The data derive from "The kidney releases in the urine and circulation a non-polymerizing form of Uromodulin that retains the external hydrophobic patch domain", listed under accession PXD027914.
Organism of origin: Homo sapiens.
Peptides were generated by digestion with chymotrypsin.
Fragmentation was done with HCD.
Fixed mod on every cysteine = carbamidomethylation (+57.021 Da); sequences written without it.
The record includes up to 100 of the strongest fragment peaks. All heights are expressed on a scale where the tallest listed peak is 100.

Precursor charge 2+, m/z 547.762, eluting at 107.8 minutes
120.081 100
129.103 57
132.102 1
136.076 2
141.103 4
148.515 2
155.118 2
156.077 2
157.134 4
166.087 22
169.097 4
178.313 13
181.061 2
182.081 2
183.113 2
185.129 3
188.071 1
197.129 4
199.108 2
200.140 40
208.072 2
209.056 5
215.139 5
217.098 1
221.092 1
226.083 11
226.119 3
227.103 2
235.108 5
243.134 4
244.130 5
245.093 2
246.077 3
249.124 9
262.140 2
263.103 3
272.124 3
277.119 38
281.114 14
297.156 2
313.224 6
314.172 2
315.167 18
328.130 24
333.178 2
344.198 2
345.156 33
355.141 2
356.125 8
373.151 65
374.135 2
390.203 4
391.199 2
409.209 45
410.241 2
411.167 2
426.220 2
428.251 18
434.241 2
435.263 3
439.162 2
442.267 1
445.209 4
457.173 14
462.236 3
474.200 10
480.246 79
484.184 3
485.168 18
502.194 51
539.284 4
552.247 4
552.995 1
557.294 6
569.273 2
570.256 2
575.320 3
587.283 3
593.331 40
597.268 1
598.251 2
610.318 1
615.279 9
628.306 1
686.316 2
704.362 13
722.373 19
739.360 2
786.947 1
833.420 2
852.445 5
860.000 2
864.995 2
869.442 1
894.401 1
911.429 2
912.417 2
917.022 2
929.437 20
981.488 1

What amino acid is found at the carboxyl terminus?
F, phenylalanine.

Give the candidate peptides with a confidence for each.
[Gln->pyro-Glu]-QNFEIAKDF, firm

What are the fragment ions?
166.087	y1
281.114	y2
409.209	y3
480.246	y4
593.331	y5
722.373	y6
869.442	y7
226.083	b2
373.151	b3
502.194	b4
615.279	b5
686.316	b6
929.437	b8
263.103	y2-H2O
391.199	y3-H2O
462.236	y4-H2O
575.320	y5-H2O
704.362	y6-H2O
426.220	y7-H2O²⁺
208.072	b2-H2O
209.056	b2-NH3
355.141	b3-H2O
356.125	b3-NH3
484.184	b4-H2O
485.168	b4-NH3
597.268	b5-H2O
598.251	b5-NH3
911.429	b8-H2O
912.417	b8-NH3
345.156	a3
474.200	a4
587.283	a5
157.134	internal IA-CO
185.129	internal IA
200.140	internal AK
215.139	internal EI-CO
243.134	internal EI
244.130	internal KD
249.124	internal FE-CO
277.119	internal FE
313.224	internal IAK
314.172	internal EIA
315.167	internal AKD
390.203	internal FEI
428.251	internal IAKD
442.267	internal EIAK
120.081	immonium F

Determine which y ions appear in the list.
y1, y2, y3, y4, y5, y6 and y7.

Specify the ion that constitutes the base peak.
What appears at m/z 120.081 is immonium F, namely the immonium ion of phenylalanine.

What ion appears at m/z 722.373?
m/z 722.373 is identified as y6, representing the last 6 residues (EIAKDF), charge 1+.

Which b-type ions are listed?
b2, b3, b4, b5, b6 and b8.